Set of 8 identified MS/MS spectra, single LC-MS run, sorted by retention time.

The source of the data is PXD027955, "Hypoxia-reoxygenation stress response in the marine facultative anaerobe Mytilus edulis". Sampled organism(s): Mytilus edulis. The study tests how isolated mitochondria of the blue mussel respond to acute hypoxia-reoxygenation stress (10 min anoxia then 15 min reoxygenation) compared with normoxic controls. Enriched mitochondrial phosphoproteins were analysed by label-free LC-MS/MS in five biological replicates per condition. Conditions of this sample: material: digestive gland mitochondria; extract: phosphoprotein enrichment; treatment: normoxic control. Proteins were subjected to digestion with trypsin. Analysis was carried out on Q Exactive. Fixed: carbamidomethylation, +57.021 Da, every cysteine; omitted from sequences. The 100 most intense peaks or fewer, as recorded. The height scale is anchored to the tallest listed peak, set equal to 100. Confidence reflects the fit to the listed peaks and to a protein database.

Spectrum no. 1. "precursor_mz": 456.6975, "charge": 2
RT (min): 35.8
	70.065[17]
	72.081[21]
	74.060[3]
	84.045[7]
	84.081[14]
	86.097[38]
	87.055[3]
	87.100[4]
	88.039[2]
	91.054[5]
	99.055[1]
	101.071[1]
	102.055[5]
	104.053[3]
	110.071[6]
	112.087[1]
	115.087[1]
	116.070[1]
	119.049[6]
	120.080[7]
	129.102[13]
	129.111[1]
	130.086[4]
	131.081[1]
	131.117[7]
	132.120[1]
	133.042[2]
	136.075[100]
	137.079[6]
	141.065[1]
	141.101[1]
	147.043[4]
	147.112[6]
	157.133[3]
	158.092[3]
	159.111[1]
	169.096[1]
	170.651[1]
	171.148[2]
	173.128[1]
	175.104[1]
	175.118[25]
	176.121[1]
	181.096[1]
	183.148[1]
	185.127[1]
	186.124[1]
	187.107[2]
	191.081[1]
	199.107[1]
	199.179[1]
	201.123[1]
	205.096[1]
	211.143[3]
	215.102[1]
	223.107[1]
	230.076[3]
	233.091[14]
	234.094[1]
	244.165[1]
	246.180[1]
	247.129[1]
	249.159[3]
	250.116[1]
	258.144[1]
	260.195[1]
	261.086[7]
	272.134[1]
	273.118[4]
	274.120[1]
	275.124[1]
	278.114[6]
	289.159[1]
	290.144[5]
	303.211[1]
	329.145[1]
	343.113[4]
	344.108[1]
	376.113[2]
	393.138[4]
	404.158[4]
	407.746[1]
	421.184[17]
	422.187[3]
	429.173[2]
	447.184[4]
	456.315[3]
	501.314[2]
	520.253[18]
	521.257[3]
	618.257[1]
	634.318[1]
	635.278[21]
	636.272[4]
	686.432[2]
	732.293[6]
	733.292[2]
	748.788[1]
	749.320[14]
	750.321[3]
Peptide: YNDVMDR
Estimated confidence: secure
Alternatives: none
Elemental formula: C37H57N11O14S
Calculated mass: 911.3807 Da
Mass error: -0.3 ppm
From protein: SPTA (MEDL_68699, A0A8S3VPR9)
Neutral mass: 911.380 Da
Labelled peaks:
immonium Y: 136.075
y1: 175.118
immonium V: 72.081
y5: 635.278
y4: 520.253
y3: 421.184
y6: 749.320
b2-NH3: 261.086
y6-NH3: 732.293
immonium Y iso1: 137.079
b2: 278.114
y2: 290.144
y2-NH3: 273.118
b3: 393.138
y3-NH3: 404.158
immonium N: 87.055
y6 iso1: 750.321
y4 iso1: 521.257
y3 iso1: 422.187
y1-NH3: 158.092
immonium M: 104.053
internal-ND: 230.076
b3-NH3: 376.113
immonium D: 88.039
internal-DV-CO: 187.107
y6-NH3 iso1: 733.292
y2-NH3 iso1: 274.120
immonium R-NH3: 112.087
a2: 250.116
internal-NDV: 329.145
internal-DV: 215.102
immonium R: 129.111
y1 iso1: 176.121
y5-NH3: 618.257
y2-H2O: 272.134

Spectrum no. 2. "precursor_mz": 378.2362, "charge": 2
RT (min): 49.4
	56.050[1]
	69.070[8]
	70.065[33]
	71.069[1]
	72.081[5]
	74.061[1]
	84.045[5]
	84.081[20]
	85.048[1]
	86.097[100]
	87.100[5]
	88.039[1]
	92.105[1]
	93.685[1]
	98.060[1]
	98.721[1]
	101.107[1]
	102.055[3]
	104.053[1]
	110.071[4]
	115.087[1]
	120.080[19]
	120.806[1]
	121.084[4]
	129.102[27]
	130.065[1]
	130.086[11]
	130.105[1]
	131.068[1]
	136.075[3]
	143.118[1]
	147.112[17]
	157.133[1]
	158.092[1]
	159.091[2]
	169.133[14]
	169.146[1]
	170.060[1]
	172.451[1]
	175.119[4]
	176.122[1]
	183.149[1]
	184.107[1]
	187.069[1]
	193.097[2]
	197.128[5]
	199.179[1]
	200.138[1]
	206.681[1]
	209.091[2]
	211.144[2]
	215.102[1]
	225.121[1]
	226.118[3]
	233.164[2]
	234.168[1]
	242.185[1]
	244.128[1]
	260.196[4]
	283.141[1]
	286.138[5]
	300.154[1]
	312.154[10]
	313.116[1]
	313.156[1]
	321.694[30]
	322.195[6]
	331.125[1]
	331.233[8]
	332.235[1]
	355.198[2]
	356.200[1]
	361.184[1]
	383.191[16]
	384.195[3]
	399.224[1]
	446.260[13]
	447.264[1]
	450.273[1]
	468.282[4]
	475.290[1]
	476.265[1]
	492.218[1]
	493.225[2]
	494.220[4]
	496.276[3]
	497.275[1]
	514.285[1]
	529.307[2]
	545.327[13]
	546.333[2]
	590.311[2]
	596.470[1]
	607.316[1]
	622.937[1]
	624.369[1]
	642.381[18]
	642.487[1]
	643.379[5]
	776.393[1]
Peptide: IPVDALK
Estimated confidence: secure
Alternatives: none
Elemental formula: C35H62N8O10
Calculated mass: 754.4589 Da
Mass error: -1.4 ppm
From protein: LRRC16 (MEDL_34273, A0A8S3SGV3)
Neutral mass: 754.458 Da
Labelled peaks:
immonium L/I: 86.097
immonium P: 70.065
y6++: 321.694
y1-H2O: 129.102
immonium K-NH3: 84.081
y6: 642.381
y1: 147.112
internal-PVDA: 383.191
internal-PV-CO: 169.133
y5: 545.327
y4: 446.260
y1-NH3: 130.086
internal-PVD: 312.154
y3: 331.233
y6++ iso1: 322.195
internal-PV: 197.128
y6 iso1: 643.379
immonium V: 72.081
immonium L/I iso1: 87.100
internal-VDA: 286.138
y2: 260.196
a5: 468.282
b5: 496.276
internal-PVDA iso1: 384.195
y5 iso1: 546.333
b2: 211.144
y4 iso1: 447.264
immonium D: 88.039
internal-VD: 215.102
y1-H2O iso1: 130.105
a2: 183.149
internal-DAL: 300.154
internal-DA: 187.069
immonium K: 101.107
b5 iso1: 497.275
y6-H2O: 624.369
y2-H2O: 242.185
y3 iso1: 332.235
internal-PVD iso1: 313.156
immonium P iso1: 71.069
internal-VDAL: 399.224

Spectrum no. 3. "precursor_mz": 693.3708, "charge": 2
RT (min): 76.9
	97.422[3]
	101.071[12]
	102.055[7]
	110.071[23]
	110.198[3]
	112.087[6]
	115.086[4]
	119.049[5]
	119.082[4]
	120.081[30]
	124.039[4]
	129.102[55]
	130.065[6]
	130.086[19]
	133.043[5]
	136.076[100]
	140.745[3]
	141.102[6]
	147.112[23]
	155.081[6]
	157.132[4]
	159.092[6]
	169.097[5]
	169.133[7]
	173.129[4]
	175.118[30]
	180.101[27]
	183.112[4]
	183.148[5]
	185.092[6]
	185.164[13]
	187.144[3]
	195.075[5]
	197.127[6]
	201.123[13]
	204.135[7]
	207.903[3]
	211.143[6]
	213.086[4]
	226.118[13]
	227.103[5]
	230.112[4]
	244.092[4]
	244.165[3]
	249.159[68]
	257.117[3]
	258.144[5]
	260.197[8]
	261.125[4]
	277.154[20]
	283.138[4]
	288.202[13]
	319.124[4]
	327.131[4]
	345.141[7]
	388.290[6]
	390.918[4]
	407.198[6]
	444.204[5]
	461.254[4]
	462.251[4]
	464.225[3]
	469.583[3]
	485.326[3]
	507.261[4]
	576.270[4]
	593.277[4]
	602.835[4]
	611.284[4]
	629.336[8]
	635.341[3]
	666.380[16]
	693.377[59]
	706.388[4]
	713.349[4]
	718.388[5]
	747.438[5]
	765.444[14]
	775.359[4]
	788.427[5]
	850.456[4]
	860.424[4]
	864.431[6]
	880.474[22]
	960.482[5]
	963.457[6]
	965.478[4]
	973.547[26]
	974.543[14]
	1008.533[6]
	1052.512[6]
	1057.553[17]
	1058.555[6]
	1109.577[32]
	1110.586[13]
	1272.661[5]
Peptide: YLTQDVYDKLK
Estimated confidence: secure
Alternatives: none
Elemental formula: C64H100N14O20
Calculated mass: 1384.7238 Da
Mass error: +2.3 ppm
From protein: E2.7.3.3 (MEDL_52161, A0A8S3U7C5)
Neutral mass: 1384.727 Da
Labelled peaks:
immonium Y: 136.076
a2: 249.159
y1-H2O: 129.102
y9: 1109.577
y1: 147.112
y7: 880.474
b2: 277.154
y1-NH3: 130.086
y5: 666.380
y6: 765.444
y9 iso1: 1110.586
immonium Q: 101.071
y2: 260.197
internal-TQD: 345.141
y8: 1008.533
y3: 388.290
y6-H2O: 747.438
internal-TQDV: 444.204
internal-TQD-H2O: 327.131
y10-H2O++: 602.835

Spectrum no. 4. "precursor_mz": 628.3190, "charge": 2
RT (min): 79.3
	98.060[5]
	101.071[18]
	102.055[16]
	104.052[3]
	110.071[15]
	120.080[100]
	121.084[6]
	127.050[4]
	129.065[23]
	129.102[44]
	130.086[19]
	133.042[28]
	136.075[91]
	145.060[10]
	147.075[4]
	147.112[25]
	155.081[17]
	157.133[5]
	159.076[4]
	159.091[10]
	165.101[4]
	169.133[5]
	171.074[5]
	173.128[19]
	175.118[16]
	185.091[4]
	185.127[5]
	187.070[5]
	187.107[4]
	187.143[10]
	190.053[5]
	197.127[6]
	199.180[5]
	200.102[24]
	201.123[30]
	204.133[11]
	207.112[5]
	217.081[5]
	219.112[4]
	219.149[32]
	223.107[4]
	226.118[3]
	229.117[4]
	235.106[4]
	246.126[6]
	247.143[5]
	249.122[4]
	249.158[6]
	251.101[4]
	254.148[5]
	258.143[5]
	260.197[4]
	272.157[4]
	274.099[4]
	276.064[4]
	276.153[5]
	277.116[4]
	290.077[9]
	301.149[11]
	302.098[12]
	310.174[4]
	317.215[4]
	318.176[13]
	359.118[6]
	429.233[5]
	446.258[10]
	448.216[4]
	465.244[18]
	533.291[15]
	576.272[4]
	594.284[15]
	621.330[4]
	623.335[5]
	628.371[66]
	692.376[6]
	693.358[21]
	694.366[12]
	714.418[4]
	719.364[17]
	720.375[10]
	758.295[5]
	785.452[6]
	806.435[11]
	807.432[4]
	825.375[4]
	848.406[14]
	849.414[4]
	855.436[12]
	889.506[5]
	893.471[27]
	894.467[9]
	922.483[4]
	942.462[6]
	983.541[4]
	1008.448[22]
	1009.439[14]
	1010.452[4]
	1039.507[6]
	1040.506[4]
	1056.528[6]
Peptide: GAAYSLVEFNGK
Estimated confidence: secure
Alternatives: none
Elemental formula: C57H86N14O18
Calculated mass: 1254.6245 Da
Mass error: -0.8 ppm
Neutral mass: 1254.623 Da
Labelled peaks:
immonium F: 120.080
immonium Y: 136.075
y1-H2O: 129.102
internal-SL: 201.123
y8: 893.471
y1: 147.112
b3: 200.102
b2: 129.065
y6: 693.358
internal-SL-CO: 173.128
y1-NH3: 130.086
y4: 465.244
a2: 101.071
immonium E: 102.055
y5: 594.284
y3: 318.176
y6 iso1: 694.366
y2: 204.133
y7: 806.435
y3-NH3: 301.149
y8 iso1: 894.467
immonium F iso1: 121.084
y9-NH3: 1039.507
y9: 1056.528
internal-AY-CO: 207.112
internal-SLVE: 429.233
internal-VE: 229.117
internal-EF: 277.116
y9-NH3 iso1: 1040.506
y5-H2O: 576.272
internal-YS-CO: 223.107
y7 iso1: 807.432
internal-YS: 251.101
internal-AY: 235.106
internal-EF-CO: 249.122
y2-NH3: 187.107
y4-NH3: 448.216

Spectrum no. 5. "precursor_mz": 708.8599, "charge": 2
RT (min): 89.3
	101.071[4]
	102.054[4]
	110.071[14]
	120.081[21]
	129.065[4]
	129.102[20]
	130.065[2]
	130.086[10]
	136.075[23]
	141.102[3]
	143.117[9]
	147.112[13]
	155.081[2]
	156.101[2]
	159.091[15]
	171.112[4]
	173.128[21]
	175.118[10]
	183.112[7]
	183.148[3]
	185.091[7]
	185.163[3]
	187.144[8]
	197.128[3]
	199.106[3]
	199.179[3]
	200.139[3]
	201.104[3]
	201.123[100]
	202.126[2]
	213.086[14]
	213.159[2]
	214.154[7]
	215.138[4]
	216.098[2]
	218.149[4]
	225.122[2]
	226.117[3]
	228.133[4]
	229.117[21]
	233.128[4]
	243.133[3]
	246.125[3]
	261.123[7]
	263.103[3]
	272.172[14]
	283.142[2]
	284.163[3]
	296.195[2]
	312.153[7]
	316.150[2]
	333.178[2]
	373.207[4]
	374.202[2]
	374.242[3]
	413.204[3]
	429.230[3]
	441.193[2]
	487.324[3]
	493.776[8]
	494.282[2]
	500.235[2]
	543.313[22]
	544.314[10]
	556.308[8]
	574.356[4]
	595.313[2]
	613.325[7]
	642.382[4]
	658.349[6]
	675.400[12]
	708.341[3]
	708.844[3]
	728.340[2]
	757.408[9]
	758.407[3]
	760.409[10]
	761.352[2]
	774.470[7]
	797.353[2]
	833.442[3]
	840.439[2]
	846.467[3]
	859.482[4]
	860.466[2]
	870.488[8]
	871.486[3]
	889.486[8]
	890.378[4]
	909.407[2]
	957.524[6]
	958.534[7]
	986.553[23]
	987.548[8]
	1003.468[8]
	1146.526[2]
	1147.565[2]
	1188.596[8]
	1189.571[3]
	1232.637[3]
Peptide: DISDPDVTSINIK
Estimated confidence: probable
Alternatives: none
Elemental formula: C60H101N15O24
Calculated mass: 1415.7144 Da
Mass error: -6.4 ppm
From protein: AP-1 complex subunit gamma (MEDL_22521, A0A8S3RJH4)
Neutral mass: 1415.705 Da
Labelled peaks:
a2: 201.123
y9: 986.553
b2: 229.117
y1-H2O: 129.102
y1: 147.112
y6: 675.400
y1-NH3: 130.086
y11: 1188.596
y8: 889.486
y9 iso1: 987.548
y9++: 493.776
y7: 774.470
internal-PDV: 312.153
y5: 574.356
y4: 487.324
y3: 374.242
internal-ISDP: 413.204
b3: 316.150
internal-PDVTS: 500.235
a2 iso1: 202.126

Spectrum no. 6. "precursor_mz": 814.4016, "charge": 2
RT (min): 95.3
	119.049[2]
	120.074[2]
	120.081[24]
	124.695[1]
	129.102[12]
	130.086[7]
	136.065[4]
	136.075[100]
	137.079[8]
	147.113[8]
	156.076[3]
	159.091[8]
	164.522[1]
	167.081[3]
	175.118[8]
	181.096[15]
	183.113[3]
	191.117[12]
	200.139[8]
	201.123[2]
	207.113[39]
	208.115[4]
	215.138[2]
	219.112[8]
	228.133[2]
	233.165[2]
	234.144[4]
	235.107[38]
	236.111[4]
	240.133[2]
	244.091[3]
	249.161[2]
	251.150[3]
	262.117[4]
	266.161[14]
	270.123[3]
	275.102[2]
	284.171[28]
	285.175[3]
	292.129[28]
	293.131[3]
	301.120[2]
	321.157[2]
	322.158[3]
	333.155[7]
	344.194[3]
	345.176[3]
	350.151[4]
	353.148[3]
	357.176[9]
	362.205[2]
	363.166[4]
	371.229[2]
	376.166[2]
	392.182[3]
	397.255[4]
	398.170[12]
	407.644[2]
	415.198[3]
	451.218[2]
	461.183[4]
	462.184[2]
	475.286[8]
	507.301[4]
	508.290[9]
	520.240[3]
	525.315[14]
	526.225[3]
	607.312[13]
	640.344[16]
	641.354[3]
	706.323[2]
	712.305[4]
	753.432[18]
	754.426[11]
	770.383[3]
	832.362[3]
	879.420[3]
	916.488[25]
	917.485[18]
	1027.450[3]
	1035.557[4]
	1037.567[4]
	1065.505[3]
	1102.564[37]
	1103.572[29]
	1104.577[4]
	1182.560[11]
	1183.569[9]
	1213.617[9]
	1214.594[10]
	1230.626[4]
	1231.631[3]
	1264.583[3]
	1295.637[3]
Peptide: YAYQWYLDQIHK
Estimated confidence: secure
Alternatives: none
Elemental formula: C79H106N18O20
Calculated mass: 1626.7831 Da
Mass error: +3.4 ppm
From protein: UspA domain-containing protein (MEDL_14608, A0A8S3QYF4)
Neutral mass: 1626.789 Da
Labelled peaks:
immonium Y: 136.075
a2: 207.113
b2: 235.107
y8: 1102.564
y8 iso1: 1103.572
internal-YQ: 292.129
y2: 284.171
y7: 916.488
y6: 753.432
y7 iso1: 917.485
y5: 640.344
y2-H2O: 266.161
y4: 525.315
y1-H2O: 129.102
b3: 398.170
internal-LDQ: 357.176
y4-NH3: 508.290
y1: 147.113
immonium Y iso1: 137.079
immonium W: 159.091
y1-NH3: 130.086
b5: 712.305
a2 iso1: 208.115
b2 iso1: 236.111
y8 iso2: 1104.577
y4-H2O: 507.301
y3: 397.255
internal-AYQ: 363.166
internal-WY: 350.151
y9: 1230.626
internal-YLD: 392.182
internal-IH: 251.150
y9 iso1: 1231.631
y2 iso1: 285.175
internal-YQ iso1: 293.131
internal-DQ: 244.091
b4: 526.225
internal-YLDQ: 520.240

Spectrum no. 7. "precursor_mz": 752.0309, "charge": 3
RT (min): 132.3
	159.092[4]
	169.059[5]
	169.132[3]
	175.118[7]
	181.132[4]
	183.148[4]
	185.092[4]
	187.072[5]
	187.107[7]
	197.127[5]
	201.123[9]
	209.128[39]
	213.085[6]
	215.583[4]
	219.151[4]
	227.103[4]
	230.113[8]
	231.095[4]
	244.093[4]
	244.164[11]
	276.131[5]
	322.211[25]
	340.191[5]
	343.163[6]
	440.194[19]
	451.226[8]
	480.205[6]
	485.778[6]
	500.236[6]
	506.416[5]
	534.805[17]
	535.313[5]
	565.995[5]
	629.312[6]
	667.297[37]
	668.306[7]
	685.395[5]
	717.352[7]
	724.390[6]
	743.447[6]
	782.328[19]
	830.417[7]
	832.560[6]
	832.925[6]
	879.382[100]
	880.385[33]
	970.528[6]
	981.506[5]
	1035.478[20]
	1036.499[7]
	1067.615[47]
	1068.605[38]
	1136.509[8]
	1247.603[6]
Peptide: EGVTELFLTQTGVPDSEFER
Estimated confidence: probable
Alternatives: none
Elemental formula: C99H152N24O36
Calculated mass: 2253.0801 Da
Mass error: -4.1 ppm
From protein: Activator of 90 kDa heat shock protein ATPase homolog 1 (MEDL_53722, A0A8S3UJX5)
Neutral mass: 2253.071 Da
Labelled peaks:
y7: 879.382
y5: 667.297
y7 iso1: 880.385
y9: 1035.478
y7++: 440.194
y6: 782.328
y3: 451.226
y10: 1136.509
y5 iso1: 668.306
y1: 175.118
b6: 629.312
b2-H2O: 169.059
b2: 187.072

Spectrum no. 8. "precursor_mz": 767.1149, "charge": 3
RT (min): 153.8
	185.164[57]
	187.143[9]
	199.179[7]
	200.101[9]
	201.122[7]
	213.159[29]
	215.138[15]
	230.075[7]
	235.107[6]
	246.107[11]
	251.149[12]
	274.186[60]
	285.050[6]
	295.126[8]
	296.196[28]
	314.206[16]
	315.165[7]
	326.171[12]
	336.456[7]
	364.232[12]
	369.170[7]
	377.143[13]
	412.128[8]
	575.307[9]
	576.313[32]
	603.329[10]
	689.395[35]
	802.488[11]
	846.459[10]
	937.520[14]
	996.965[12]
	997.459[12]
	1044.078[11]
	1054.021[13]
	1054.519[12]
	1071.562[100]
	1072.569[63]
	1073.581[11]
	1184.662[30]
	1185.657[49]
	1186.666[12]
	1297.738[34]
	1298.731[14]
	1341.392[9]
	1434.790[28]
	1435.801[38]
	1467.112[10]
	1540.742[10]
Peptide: LVTLPDILHLLPELETLDVR
Estimated confidence: probable
Alternatives: none
Elemental formula: C106H179N25O31
Calculated mass: 2298.3199 Da
Mass error: +1.3 ppm
From protein: Protein flightless-1 homolog,Protein flightless-1 (MEDL_56595, A0A8S3ULR6)
Neutral mass: 2298.323 Da
Labelled peaks:
y9: 1071.562
y9 iso1: 1072.569
y2: 274.186
a2: 185.164
y12 iso1: 1435.801
internal-PDILHL: 689.395
y11: 1297.738
internal-PDILH: 576.313
b2: 213.159
y12: 1434.790
b3-H2O: 296.196
b3: 314.206
internal-TL: 215.138
y11 iso1: 1298.731
internal-ILH: 364.232
internal-LPD: 326.171
internal-LH: 251.149
y18++: 1044.078
y9 iso2: 1073.581
internal-TL-CO: 187.143
internal-VT: 201.122